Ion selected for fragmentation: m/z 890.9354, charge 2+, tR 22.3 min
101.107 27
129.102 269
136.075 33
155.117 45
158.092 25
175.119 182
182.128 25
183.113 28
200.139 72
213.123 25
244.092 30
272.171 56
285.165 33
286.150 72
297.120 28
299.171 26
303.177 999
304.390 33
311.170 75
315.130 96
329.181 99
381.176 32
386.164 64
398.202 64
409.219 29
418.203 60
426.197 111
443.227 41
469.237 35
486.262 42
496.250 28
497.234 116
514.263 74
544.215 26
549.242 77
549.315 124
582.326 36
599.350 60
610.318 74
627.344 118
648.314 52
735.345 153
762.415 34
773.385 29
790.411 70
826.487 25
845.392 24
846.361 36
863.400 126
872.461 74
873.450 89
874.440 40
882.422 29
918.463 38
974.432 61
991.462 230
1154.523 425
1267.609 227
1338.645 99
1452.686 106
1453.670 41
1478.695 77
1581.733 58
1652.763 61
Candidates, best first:
1. KAENALYQQSVMDQR, 0.99
Modified residues: none
Formula: C74H121N23O26S
Theoretical neutral mass: 1779.8574 Da
Precursor mass error: -0.6 ppm
Explained intensity: 80%
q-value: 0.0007
Neutral mass: 1779.856 Da
Ions assigned: 101.107: a1; 136.075: Imm-Y; 158.092: y1-NH3; 175.119: y1; 182.128: b2-H2O; 183.113: b2-NH3; 200.139: b2; 244.092: internal EN; 285.165: y2-H2O; 286.150: y2-NH3; 297.120: internal AEN-H2O; 299.171: internal NAL; 303.177: y2; 311.170: b3-H2O; 315.130: internal AEN; 329.181: b3; 386.164: internal AENA; 418.203: y3; 426.197: b4-NH3; 443.227: b4; 496.250: b5-H2O; 497.234: b5-NH3; 514.263: b5; 549.242: y4; 599.350: a6; 610.318: b6-NH3; 627.344: b6; 648.314: y5; 735.345: y6; 762.415: a7; 773.385: b7-NH3; 790.411: b7; 845.392: y7-H2O; 863.400: y7; 882.422: parent-NH3(2+); 918.463: b8; 974.432: y8-NH3; 991.462: y8; 1154.523: y9; 1267.609: y10; 1338.645: y11; 1452.686: y12; 1478.695: b13; 1581.733: y13; 1652.763: y14

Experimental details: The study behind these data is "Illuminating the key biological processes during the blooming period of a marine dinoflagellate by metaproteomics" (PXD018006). Derived from Prorocentrum donghaiense. The sample: material: cells (field phytoplankton); setting: coastal sea, dinoflagellate bloom area; extract: tryptic peptides, high-pH reversed-phase fraction. The digesting enzyme was trypsin. These are HCD spectra acquired on Q Exactive HF.